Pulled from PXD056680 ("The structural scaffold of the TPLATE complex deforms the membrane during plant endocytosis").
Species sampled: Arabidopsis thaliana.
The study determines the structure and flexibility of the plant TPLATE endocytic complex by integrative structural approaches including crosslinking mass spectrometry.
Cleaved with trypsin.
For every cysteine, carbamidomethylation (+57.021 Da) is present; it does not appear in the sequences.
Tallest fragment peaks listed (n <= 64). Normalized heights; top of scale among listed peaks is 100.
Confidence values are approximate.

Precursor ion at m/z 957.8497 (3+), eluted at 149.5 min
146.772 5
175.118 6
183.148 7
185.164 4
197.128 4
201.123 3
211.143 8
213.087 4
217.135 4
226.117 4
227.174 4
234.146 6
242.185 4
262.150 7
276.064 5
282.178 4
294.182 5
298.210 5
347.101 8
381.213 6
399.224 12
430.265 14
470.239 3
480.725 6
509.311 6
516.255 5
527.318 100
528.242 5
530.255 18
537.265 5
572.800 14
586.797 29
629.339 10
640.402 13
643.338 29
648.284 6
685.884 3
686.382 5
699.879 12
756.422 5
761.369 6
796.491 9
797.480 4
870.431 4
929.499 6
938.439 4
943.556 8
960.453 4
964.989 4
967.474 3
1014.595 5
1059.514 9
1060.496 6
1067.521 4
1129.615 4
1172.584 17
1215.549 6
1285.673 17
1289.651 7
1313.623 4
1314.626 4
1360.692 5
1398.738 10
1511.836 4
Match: IPCVGPHPTNVILLACDAFGVLPPVSK (99%)
Modifications: only the fixed ones; Elemental formula: C131H211N33O35S2; Monoisotopic mass: 2870.5187 Da; Explained intensity: 65%; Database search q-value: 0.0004; Observed mass: 2870.527 Da; Residues whose order the peaks leave open: I1-P2, C3-V4, G5-H7, P8-N10, G20-V21, P24-V25, S26-K27
Identified fragments:
y_2 234.15
y_4 430.27
y_5 527.32
y_6 640.40
y_8 796.49
y_9 943.56
y_10 1014.60
y_11 1129.62
y_12 1289.65
y_13 1360.69
b_2 211.14
b_4 470.24
b_7 761.37
b_10++ 537.27
b_11 1172.58
b_11++ 586.80
b_12 1285.67
b_12++ 643.34
b_13++ 699.88
b_14 1511.84
b_14++ 756.42
b_18++ 964.99
y_5-H2O 509.31
a_2 183.15
int PV 197.13
int IL 227.17
int CD 276.06
int PPV 294.18
int LLA 298.21
int ACD 347.10
int PPVS 381.21